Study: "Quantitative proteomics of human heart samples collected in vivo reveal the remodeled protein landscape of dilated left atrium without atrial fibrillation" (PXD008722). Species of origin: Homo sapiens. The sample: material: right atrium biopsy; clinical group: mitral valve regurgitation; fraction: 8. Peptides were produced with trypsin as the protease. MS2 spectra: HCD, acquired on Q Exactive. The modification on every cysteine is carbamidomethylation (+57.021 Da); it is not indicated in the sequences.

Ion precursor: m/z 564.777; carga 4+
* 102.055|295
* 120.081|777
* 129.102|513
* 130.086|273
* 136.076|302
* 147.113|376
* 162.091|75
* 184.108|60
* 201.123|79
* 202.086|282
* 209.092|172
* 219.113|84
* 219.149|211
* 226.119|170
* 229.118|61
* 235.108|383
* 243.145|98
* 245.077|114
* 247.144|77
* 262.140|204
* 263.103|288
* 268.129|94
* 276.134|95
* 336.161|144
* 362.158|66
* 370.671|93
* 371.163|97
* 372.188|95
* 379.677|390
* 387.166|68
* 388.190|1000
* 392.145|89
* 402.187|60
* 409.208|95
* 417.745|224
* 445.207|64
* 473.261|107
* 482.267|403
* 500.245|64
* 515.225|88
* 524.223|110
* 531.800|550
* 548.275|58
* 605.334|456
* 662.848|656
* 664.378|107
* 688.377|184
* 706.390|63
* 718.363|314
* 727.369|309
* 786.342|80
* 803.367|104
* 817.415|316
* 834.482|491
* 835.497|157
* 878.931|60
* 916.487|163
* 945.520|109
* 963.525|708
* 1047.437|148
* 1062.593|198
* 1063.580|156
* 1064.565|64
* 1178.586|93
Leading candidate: NKEQGT(-h2o)YEDFVEGLRVFDK [0.85]
Molecular formula: C101H150N26O33
Explained intensity: 70%
Bond coverage: 13 of 18
Source protein: Myosin light chain 4 (MYL4, P12829)
Precursor neutral mass: 2255.079 Da
Order not fixed by the main ion series: N1-K2, G5-Y7, G13-L14, R15-V16
Marked peaks: 147.113 y1+, 262.140 y2+, 409.208 y3+, 664.378 y5+, 834.482 y7+, 417.745 y7++, 963.525 y8+, 482.267 y8++, 1062.593 y9+, 531.800 y9++, 605.334 y10++, 662.848 y11++, 727.369 y12++, 878.931 y15++, 243.145 b2+, 372.188 b3+, 500.245 b4+, 803.367 b7+, 402.187 b7++, 1047.437 b9+, 524.223 b9++, 129.102 y1-H2O+, 130.086 y1-NH3+, 945.520 y8-H2O+, 473.261 y8-H2O++, 718.363 y12-H2O++, 226.119 b2-NH3+, 786.342 b7-NH3+, 201.123 int. VE-CO, 219.149 int. FV-CO, 229.118 int. VE, 235.108 int. DF-CO, 245.077 int. ED, 247.144 int. FV, 263.103 int. DF, 392.145 int. EDF, 102.055 imm E, 120.081 imm F, 136.076 imm Y